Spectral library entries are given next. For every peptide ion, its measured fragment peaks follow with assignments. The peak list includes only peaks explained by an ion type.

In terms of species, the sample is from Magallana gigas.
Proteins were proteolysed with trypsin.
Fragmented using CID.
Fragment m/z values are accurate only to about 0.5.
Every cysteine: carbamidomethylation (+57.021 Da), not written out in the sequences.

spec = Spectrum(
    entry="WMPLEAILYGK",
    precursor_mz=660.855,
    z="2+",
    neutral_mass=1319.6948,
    peak_list=[(290.20,0.122,"a2"),(318.17,0.114,"b2"),(367.26,0.035,"y3"),(480.24,0.032,"y4"),(502.39,0.450,"y9²⁺"),(593.39,0.034,"y5"),(652.05,0.458,"prec-H2O²⁺"),(793.53,0.029,"y7"),(906.50,0.025,"y8"),(954.58,0.024,"b8"),(1003.53,1.000,"y9"),(1004.53,0.251,"y9+i")]
)
P(correct): 0.95

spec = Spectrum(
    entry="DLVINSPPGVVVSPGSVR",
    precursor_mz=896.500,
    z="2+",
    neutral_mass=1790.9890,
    peak_list=[(328.23,0.105,"b3"),(441.37,0.072,"b4"),(515.30,0.493,"y5"),(516.32,0.111,"y5+i"),(576.03,0.325,"y12²⁺"),(602.36,0.759,"y6"),(603.33,0.210,"y6+i"),(624.45,0.063,"b6-H2O"),(625.44,0.098,"b6-NH3"),(642.37,0.354,"b6"),(643.44,0.089,"b6+i"),(676.59,0.065,"y14²⁺"),(701.42,0.283,"y7"),(702.43,0.099,"y7+i"),(724.01,0.078,"y15-H2O²⁺"),(733.15,0.370,"y15²⁺"),(782.66,0.107,"y16²⁺"),(800.49,0.439,"y8"),(801.49,0.167,"y8+i"),(887.70,0.404,"prec-H2O²⁺"),(975.48,0.113,"b10-NH3"),(976.45,0.081,"b10-NH3+i"),(992.57,0.210,"b10"),(993.54,0.116,"b10+i"),(1053.57,0.128,"y11"),(1054.63,0.077,"y11+i"),(1074.55,0.099,"b11-NH3"),(1091.61,0.083,"b11"),(1092.60,0.066,"b11+i"),(1150.64,1.000,"y12"),(1151.65,0.735,"y12+i"),(1172.71,0.069,"b12-H2O"),(1173.65,0.166,"b12-NH3"),(1174.68,0.068,"b12-NH3+i"),(1190.69,0.256,"b12"),(1191.66,0.204,"b12+i"),(1237.67,0.266,"y13"),(1238.74,0.195,"y13+i"),(1260.70,0.130,"b13-NH3"),(1261.62,0.126,"b13-NH3+i"),(1277.66,0.216,"b13"),(1278.72,0.151,"b13+i"),(1351.69,0.197,"y14"),(1352.69,0.109,"y14+i")]
)
P(correct): 0.99

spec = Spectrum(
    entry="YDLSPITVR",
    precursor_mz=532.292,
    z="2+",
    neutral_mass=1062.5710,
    peak_list=[(251.22,0.065,"a2"),(274.24,0.025,"y2"),(279.17,0.228,"b2"),(375.36,0.054,"y3"),(392.27,0.138,"b3"),(461.27,0.217,"b4-H2O"),(462.24,0.036,"b4-H2O+i"),(479.24,0.403,"b4"),(480.35,0.061,"b4+i"),(523.09,0.448,"prec-H2O²⁺"),(585.40,1.000,"y5"),(586.40,0.205,"y5+i"),(672.42,0.505,"y6"),(673.45,0.116,"y6+i"),(689.40,0.049,"b6"),(785.51,0.534,"y7"),(786.51,0.137,"y7+i"),(900.56,0.039,"y8")]
)
P(correct): 0.99

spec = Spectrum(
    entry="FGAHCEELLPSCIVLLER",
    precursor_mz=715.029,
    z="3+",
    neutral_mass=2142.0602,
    peak_list=[(417.34,0.058,"y3"),(472.88,0.132,"b8²⁺"),(529.50,0.316,"b9²⁺"),(534.99,0.107,"y9-H2O²⁺"),(544.08,1.000,"y9²⁺"),(577.82,0.040,"b10²⁺"),(600.54,0.083,"y10²⁺"),(629.40,0.098,"y5"),(630.45,0.051,"y5+i"),(701.67,0.109,"b12²⁺"),(702.40,0.061,"b6"),(742.46,0.048,"y6"),(757.68,0.085,"b13²⁺"),(807.75,0.135,"b14²⁺"),(902.68,0.094,"y7"),(903.60,0.054,"y7+i"),(920.78,0.122,"b16²⁺"),(944.42,0.125,"b8"),(945.42,0.089,"b8+i"),(1057.48,0.338,"b9"),(1058.49,0.284,"b9+i"),(1086.61,0.225,"y9")]
)
P(correct): 0.99